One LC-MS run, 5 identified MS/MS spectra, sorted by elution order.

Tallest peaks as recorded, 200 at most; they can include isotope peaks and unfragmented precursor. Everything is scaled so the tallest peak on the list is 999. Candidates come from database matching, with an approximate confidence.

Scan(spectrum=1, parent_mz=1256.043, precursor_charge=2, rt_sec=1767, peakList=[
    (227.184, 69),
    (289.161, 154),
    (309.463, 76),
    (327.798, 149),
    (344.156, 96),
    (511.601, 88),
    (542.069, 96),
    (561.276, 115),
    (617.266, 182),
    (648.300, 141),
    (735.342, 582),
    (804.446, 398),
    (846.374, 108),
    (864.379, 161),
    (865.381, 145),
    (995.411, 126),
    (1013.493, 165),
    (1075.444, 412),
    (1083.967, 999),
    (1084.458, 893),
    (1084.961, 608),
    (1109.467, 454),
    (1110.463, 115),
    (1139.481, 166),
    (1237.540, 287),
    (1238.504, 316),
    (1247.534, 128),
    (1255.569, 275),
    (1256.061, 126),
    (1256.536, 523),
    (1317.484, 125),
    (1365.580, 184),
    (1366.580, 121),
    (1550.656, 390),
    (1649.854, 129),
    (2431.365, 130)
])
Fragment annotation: {"289.161": "y3", "561.276": "y6", "648.300": "y7", "735.342": "y8", "864.379": "y9", "995.411": "y10", "1109.467": "y11", "1237.540": "y12", "1365.580": "y13", "1550.656": "y15", "1083.967": "y20^2+", "344.156": "b3", "846.374": "y9-18", "1075.444": "y20-17^2+", "1139.481": "y21-17^2+", "617.266": "int. PYNNQ", "865.381": "y9 isotope", "1110.463": "y11 isotope", "1366.580": "y13 isotope"}
Candidate: SQQPYNNQGQQQNMESSGSQGGR with an M+1 precursor
Confidence in the match: 90%

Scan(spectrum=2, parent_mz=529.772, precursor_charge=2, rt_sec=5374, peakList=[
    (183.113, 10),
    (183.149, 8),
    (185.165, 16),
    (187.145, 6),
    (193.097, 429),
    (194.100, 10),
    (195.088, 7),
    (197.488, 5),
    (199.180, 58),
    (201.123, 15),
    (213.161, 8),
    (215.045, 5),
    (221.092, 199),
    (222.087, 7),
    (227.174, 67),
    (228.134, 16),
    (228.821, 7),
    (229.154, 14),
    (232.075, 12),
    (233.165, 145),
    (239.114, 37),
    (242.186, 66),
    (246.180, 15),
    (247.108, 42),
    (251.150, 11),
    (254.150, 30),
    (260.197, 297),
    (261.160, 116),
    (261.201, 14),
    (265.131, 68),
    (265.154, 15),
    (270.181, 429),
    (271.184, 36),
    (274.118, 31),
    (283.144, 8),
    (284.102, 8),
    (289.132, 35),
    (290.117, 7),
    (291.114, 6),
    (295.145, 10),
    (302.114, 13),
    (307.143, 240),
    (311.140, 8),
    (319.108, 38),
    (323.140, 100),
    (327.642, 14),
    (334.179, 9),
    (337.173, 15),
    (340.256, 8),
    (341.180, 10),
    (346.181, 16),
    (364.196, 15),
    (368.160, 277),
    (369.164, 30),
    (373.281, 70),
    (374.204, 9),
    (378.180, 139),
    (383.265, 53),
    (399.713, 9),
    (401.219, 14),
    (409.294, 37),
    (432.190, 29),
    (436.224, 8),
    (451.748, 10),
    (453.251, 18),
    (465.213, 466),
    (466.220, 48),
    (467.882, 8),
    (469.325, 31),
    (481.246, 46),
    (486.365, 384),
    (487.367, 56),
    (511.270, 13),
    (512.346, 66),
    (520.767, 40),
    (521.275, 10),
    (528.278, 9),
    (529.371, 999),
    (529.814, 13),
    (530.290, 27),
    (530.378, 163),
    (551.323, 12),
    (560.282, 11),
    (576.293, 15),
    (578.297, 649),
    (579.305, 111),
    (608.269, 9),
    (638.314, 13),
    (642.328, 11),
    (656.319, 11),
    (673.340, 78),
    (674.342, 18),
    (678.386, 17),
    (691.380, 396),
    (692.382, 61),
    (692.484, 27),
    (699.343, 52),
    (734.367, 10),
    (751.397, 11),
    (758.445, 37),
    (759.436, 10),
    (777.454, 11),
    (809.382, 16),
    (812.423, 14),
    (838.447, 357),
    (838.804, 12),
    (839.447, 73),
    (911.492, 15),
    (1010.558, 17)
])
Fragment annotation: {"307.143": "y2", "378.180": "y3", "465.213": "y4", "578.297": "y5", "691.380": "y6", "838.447": "y7", "221.092": "b2", "368.160": "b3", "481.246": "b4", "289.132": "y2-18", "290.117": "y2-17", "560.282": "y5-18", "193.097": "a2", "453.251": "a4", "520.767": "parent-18^2+", "183.113": "int. IS-18", "199.180": "int. LI-28", "201.123": "int. IS", "227.174": "int. LI", "232.075": "int. AC[+57.0215]", "233.165": "int. FL-28", "261.160": "int. FL", "283.144": "int. YF-28", "311.140": "int. YF", "319.108": "int. SAC[+57.0215]", "432.190": "int. ISAC[+57.0215]", "194.100": "a2 isotope", "369.164": "b3 isotope", "466.220": "y4 isotope", "579.305": "y5 isotope", "692.382": "y6 isotope", "839.447": "y7 isotope"}
Candidate: GYFLISAC[+57.0215]K
Confidence in the match: 99%

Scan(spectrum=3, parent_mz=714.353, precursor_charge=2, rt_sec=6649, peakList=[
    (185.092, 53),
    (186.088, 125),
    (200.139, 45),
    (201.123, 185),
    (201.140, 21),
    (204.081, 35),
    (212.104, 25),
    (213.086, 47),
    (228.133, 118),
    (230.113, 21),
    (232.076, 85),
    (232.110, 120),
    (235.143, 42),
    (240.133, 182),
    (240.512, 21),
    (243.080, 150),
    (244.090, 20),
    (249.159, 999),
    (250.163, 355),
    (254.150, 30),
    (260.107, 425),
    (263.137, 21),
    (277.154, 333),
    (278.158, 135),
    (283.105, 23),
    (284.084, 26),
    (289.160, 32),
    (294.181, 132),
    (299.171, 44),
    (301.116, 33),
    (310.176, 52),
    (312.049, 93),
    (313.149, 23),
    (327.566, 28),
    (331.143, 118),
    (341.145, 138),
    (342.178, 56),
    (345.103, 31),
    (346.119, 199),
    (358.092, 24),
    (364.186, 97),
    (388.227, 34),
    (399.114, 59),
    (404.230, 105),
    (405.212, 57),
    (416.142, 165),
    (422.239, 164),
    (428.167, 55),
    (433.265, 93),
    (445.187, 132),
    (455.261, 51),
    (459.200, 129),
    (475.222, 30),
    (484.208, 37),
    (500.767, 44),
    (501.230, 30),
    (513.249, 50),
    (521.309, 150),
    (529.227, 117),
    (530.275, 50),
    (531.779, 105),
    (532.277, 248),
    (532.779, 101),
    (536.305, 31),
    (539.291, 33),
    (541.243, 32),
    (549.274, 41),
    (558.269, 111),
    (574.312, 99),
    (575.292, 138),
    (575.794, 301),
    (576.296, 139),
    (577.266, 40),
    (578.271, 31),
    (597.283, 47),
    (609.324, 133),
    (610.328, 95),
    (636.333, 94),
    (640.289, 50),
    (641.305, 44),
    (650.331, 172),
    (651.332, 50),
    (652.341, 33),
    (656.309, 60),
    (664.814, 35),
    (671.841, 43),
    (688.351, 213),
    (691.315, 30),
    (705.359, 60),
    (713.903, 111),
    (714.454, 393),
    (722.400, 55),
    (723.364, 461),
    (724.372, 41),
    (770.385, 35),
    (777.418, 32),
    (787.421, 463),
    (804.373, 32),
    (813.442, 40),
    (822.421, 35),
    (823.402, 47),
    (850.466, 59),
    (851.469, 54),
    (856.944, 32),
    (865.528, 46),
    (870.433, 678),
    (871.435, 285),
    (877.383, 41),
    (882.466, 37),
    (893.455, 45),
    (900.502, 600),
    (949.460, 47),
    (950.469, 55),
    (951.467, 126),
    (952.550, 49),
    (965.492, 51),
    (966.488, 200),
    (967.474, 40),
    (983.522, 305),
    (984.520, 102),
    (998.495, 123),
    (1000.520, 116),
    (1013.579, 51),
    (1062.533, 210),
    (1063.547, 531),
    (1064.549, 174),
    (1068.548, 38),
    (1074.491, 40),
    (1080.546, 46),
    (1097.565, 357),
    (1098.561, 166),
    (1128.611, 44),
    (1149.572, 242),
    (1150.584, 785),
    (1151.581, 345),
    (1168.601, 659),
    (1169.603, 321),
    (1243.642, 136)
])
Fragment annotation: {"294.181": "y2", "422.239": "y3", "521.309": "y4", "636.333": "y5", "723.364": "y6", "870.433": "y7", "983.522": "y8", "1097.565": "y9", "1168.601": "y10", "664.814": "y11^2+", "260.107": "b2", "331.143": "b3", "445.187": "b4", "558.269": "b5", "277.154": "y2-17", "404.230": "y3-18", "405.212": "y3-17", "966.488": "y8-17", "1080.546": "y9-17", "1150.584": "y10-18", "575.794": "y10-18^2+", "656.309": "y11-17^2+", "541.243": "b5-17", "232.110": "a2", "530.275": "a5", "186.088": "int. AN", "200.139": "int. NL-28", "204.081": "int. C[+57.0215]A-28", "228.133": "int. NL", "232.076": "int. C[+57.0215]A", "299.171": "int. ANL", "346.119": "int. C[+57.0215]AN", "459.200": "int. C[+57.0215]ANL", "278.158": "y2-17 isotope", "576.296": "y10-18^2+ isotope", "724.372": "y6 isotope", "871.435": "y7 isotope", "984.520": "y8 isotope", "1098.561": "y9 isotope", "1151.581": "y10-18 isotope", "1169.603": "y10 isotope"}
Candidate: VC[+57.0215]ANLFSDVQFK
Confidence in the match: 99%

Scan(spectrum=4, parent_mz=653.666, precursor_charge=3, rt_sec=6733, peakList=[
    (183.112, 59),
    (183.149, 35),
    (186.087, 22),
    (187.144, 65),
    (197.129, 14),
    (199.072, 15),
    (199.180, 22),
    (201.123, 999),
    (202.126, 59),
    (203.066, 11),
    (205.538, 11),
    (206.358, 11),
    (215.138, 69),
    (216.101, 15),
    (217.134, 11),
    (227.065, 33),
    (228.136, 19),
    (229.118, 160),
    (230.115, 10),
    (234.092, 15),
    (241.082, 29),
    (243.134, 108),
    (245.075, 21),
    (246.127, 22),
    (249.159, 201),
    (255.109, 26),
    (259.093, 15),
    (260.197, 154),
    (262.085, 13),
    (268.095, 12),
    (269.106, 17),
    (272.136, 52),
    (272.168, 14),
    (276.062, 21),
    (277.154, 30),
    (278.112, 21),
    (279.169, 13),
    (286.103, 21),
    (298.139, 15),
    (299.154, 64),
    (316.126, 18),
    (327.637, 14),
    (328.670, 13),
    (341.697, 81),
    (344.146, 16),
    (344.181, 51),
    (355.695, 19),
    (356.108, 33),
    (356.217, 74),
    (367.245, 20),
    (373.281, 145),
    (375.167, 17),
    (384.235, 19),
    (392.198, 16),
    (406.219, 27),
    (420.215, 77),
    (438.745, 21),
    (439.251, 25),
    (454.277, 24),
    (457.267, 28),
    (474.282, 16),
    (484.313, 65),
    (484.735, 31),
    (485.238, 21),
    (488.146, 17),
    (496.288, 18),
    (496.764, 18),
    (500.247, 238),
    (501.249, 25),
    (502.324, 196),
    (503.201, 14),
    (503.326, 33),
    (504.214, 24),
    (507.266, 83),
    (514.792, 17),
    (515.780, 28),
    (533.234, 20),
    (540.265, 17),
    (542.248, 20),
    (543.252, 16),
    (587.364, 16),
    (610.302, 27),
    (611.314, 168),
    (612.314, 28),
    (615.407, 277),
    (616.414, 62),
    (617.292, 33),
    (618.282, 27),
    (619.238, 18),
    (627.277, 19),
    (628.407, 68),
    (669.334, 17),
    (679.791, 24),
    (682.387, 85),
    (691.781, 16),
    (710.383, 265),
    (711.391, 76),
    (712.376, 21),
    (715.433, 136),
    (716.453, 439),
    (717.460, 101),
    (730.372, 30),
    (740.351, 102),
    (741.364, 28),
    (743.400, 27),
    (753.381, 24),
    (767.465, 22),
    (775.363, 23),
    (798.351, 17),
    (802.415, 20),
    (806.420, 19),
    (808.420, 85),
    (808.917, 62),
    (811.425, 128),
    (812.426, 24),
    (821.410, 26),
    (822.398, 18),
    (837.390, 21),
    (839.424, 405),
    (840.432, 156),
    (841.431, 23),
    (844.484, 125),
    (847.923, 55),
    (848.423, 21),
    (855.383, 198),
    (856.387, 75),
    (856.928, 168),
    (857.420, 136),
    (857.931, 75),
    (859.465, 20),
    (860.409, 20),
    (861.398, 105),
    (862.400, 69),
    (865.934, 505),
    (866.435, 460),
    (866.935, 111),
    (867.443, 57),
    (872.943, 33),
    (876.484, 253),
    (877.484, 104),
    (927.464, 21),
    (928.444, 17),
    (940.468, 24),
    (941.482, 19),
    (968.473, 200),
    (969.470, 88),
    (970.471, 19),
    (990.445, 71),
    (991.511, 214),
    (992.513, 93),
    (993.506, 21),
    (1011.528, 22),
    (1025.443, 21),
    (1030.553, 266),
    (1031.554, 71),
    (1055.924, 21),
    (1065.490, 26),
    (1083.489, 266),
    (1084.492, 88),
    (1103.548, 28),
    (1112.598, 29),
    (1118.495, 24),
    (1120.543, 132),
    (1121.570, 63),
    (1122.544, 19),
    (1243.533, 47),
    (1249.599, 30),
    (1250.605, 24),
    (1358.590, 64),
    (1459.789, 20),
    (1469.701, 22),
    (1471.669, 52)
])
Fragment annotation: {"260.197": "y2", "373.281": "y3", "187.144": "y3^2+", "502.324": "y4", "615.407": "y5", "716.453": "y6", "876.484": "y7", "438.745": "y7^2+", "991.511": "y8", "1120.543": "y9", "1249.599": "y10", "730.372": "y12^2+", "808.420": "y13^2+", "865.934": "y14^2+", "229.118": "b2", "344.146": "b3", "500.247": "b4", "299.154": "b5^2+", "710.383": "b6", "355.695": "b6^2+", "839.424": "b7", "420.215": "b7^2+", "968.473": "b8", "484.735": "b8^2+", "1083.489": "b9", "542.248": "b9^2+", "1243.533": "b10", "484.313": "y4-18", "859.465": "y7-17", "856.928": "y14-18^2+", "857.420": "y14-17^2+", "821.410": "b7-18", "822.398": "b7-17", "1065.490": "b9-18", "201.123": "a2", "682.387": "a6", "811.425": "a7", "940.468": "a8", "197.129": "int. TL-18", "215.138": "int. TL", "227.065": "int. ED-18", "234.092": "int. C[+57.0215]T-28", "241.082": "int. EE-18", "243.134": "int. LE", "245.075": "int. ED", "259.093": "int. EE", "262.085": "int. C[+57.0215]T", "272.136": "int. DR", "276.062": "int. DC[+57.0215]", "344.181": "int. TLE", "356.217": "int. LEL", "367.245": "int. RPL", "375.167": "int. C[+57.0215]TL", "457.267": "int. TLEL", "496.288": "int. RPLE", "504.214": "int. C[+57.0215]TLE", "202.126": "a2 isotope", "485.238": "b8^2+ isotope", "501.249": "b4 isotope", "503.326": "y4 isotope", "616.414": "y5 isotope", "711.391": "b6 isotope", "717.460": "y6 isotope", "808.917": "y13^2+ isotope", "812.426": "a7 isotope", "840.432": "b7 isotope", "841.431": "b7 2nd isotope", "866.435": "y14^2+ isotope", "866.935": "y14^2+ 2nd isotope", "867.443": "y14^2+ 3rd isotope", "877.484": "y7 isotope", "969.470": "b8 isotope", "970.471": "b8 2nd isotope", "992.513": "y8 isotope", "1084.492": "b9 isotope", "1250.605": "y10 isotope"}
Candidate: DLDRPLEEDC[+57.0215]TLELLK
Confidence in the match: 99%

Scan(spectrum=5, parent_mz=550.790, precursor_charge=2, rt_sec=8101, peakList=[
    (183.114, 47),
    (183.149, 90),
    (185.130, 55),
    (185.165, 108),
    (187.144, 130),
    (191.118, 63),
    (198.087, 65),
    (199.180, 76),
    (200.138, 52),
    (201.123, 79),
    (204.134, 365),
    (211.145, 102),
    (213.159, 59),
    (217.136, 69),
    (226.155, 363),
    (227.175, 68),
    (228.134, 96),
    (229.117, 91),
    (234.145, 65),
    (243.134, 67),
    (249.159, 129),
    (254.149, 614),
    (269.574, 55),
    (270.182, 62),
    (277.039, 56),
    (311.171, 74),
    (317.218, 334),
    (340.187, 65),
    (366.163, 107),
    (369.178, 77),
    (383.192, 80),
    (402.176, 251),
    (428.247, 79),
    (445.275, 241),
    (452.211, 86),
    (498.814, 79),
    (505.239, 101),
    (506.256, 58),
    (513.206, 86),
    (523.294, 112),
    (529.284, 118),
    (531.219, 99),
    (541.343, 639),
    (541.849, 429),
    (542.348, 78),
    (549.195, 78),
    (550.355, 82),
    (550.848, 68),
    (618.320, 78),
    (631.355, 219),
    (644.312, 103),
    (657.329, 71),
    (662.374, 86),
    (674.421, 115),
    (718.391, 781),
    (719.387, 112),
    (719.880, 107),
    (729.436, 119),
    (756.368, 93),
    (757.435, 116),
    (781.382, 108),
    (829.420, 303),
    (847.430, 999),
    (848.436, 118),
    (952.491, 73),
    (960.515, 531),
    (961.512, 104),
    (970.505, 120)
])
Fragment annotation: {"204.134": "y2", "317.218": "y3", "445.275": "y4", "631.355": "y5", "718.391": "y6", "847.430": "y7", "960.515": "y8", "254.149": "b2", "383.192": "b3", "428.247": "y4-17", "829.420": "y7-18", "452.211": "b4-18", "226.155": "a2", "243.134": "int. LE", "402.176": "int. SWQ", "531.219": "int. ESWQ", "848.436": "y7 isotope", "961.512": "y8 isotope"}
Candidate: [+43.0058]-PLESWQIGK
Confidence in the match: 99%

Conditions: Sample organism: Homo sapiens. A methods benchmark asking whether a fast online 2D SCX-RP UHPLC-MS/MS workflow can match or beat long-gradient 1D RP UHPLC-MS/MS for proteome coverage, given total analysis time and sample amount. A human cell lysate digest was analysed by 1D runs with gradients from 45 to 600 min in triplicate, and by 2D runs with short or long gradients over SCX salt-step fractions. Experimental condition: material: cell lysate tryptic digest; method: 1D RP UHPLC-MS/MS, 180 min gradient. Fragmentation method: HCD.